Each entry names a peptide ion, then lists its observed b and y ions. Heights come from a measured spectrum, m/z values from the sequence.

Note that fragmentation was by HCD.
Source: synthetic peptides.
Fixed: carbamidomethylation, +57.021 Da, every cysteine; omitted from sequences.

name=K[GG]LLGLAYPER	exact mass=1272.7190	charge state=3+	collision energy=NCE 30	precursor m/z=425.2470
mass/charge|norm. int. %|Ion
805.420|9|y7
748.399|1|y6
710.456|31|b6
639.419|21|b5
635.315|26|y5
564.278|29|y4
526.335|17|b4
469.313|5|b3
403.214|2|y7(2+)
401.214|100|y3
356.229|5|b2
304.162|7|y2
282.642|5|y4(2+)
201.111|21|y3(2+)
175.119|22|y1

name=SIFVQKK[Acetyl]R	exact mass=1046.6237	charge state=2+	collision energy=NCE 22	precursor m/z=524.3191
mass/charge|norm. int. %|Ion
873.519|2|b7
847.515|35|y6
700.446|25|y5
601.378|28|y4
575.319|2|b5
480.803|5|y7(2+)
473.319|12|y3
447.260|10|b4
424.261|100|y6(2+)
350.727|7|y5(2+)
348.192|26|b3
345.224|7|y2
201.123|16|b2
175.119|6|y1

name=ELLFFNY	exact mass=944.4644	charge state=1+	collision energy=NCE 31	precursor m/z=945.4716
mass/charge|norm. int. %|Ion
764.398|2|b6
650.355|3|b5
590.261|4|y4
503.286|15|b4
443.193|9|y3
356.218|82|b3
296.124|33|y2
243.134|100|b2
182.081|3|y1

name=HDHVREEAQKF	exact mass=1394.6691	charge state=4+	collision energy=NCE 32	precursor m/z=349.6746
mass/charge|norm. int. %|Ion
974.444|5|b8
903.407|7|b7
774.364|1|b6
551.755|9|b9(2+)
503.769|2|y8(2+)
489.220|6|b4
487.726|42|b8(2+)
454.235|2|y7(2+)
452.207|100|b7(2+)
422.240|1|y3
410.871|2|b10(3+)
390.152|18|b3
387.686|26|b6(2+)
368.172|1|b9(3+)
325.486|6|b8(3+)
323.164|13|b5(2+)
301.807|24|b7(3+)
294.181|16|y2
258.793|11|b6(3+)
253.093|81|b2
245.114|1|b4(2+)
215.779|5|b5(3+)
195.580|21|b3(2+)
166.086|45|y1

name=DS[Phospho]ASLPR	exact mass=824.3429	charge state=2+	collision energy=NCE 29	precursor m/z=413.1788
mass/charge|norm. int. %|Ion
543.325|14|y5
472.288|100|y4
385.256|24|y3
283.033|2|b2
272.172|47|y2
236.648|2|y4(2+)
175.119|11|y1